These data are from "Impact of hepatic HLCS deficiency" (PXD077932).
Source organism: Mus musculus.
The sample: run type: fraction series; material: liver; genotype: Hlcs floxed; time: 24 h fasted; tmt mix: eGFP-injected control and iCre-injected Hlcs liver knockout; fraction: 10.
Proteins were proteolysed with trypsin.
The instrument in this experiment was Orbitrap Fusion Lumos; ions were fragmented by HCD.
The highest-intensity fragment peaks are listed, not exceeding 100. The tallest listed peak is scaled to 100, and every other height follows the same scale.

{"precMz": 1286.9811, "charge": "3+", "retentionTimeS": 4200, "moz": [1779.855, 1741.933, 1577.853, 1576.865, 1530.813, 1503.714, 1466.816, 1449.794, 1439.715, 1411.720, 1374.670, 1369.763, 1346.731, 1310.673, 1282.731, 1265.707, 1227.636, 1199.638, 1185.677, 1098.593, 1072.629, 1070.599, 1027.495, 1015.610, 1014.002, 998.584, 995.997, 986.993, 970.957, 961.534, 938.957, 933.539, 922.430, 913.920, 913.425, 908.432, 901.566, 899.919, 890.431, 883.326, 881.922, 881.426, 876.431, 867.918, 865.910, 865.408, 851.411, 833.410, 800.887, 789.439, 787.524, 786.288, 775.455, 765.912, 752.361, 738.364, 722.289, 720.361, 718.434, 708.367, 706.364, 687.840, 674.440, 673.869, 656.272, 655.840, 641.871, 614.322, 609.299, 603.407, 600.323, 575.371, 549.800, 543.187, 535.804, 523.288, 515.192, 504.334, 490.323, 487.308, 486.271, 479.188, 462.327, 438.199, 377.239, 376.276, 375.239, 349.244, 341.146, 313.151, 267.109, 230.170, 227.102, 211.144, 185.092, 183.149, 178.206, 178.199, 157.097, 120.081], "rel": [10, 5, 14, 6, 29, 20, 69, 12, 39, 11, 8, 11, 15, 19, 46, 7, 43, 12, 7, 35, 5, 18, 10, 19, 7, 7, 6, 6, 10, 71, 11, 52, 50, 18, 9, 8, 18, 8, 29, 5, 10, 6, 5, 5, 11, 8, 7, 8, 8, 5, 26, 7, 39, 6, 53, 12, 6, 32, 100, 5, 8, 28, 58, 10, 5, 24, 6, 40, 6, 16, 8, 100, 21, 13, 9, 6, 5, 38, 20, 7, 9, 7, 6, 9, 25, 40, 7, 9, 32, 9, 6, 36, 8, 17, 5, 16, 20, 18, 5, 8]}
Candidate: [+229.1629]-FILDGWHEM[+15.9949]EPENPLFQPSPSM[+15.9949]NNLVAQK[+229.1629]
Probability: 99%
Modified residues: a TMT 6/10/11-plex tag on the N-terminus, oxidation on M9, oxidation on M22 and a TMT 6/10/11-plex tag on K29
Formula: C168[13C]8H266N40[15N]2O51S2
Calculated monoisotopic mass: 3857.9163 Da
Precursor error: +1.3 ppm
Bond coverage: 24 of 28
Source protein: Hydroxyacyl-coenzyme A dehydrogenase, mitochondrial (Hadh, Q61425)
Labelled peaks: 575.371 = y_3+, 718.434 = b_4+, 961.534 = b_6+, 1466.816 = y_12-CH4SO+, 674.440 = y_4+, 752.361 = b_10++, 933.539 = a_6+, 922.430 = b_13++, 1282.731 = y_10-CH4SO+, 1227.636 = b_8+, 376.276 = y_1+, 614.322 = b_8++, 1439.715 = b_10-CH4SO+, 775.455 = b_5+, 504.334 = y_2+, 230.170 = intact tag, 1098.593 = b_7+, 341.146 = int. PEN, 1530.813 = y_12+, 687.840 = b_9++, 787.524 = y_5+, 377.239 = b_1+, 549.800 = b_7++, 1503.714 = b_10+, 490.323 = b_2+, 1015.610 = y_7+, 1310.673 = b_9-CH4SO+, 1070.599 = a_7+, 901.566 = y_6+, 913.920 = b_13-NH3++, 211.144 = int. PL, 603.407 = b_3+, 183.149 = int. PL-CO, 1346.731 = y_10+, 543.187 = int. HEM[+15.9949]E, 1199.638 = a_8+, 865.910 = b_12++ 13C, 1369.763 = y_11-CH4SO+, 1779.855 = b_13-CH4SO+, 970.957 = b_14++, 673.869 = y_10++, 1027.495 = b_15++, 486.271 = int. PLFQ, 349.244 = a_1+, 913.425 = b_13-H2O++, 438.199 = int. PENP, 313.151 = int. QPS, 800.887 = b_11++, 1374.670 = b_9+, 120.081 = imm(F), 227.102 = int. EP, 865.408 = b_12++, 1185.677 = y_9-CH4SO+, 998.584 = y_7-NH3+, 487.308 = y_2-NH3+, 765.912 = y_12++, 462.327 = a_2+, 641.871 = y_10-CH4SO++, 267.109 = int. HE, 157.097 = int. PS-CO, 1741.933 = y_14-CH4SO+, 185.092 = int. PS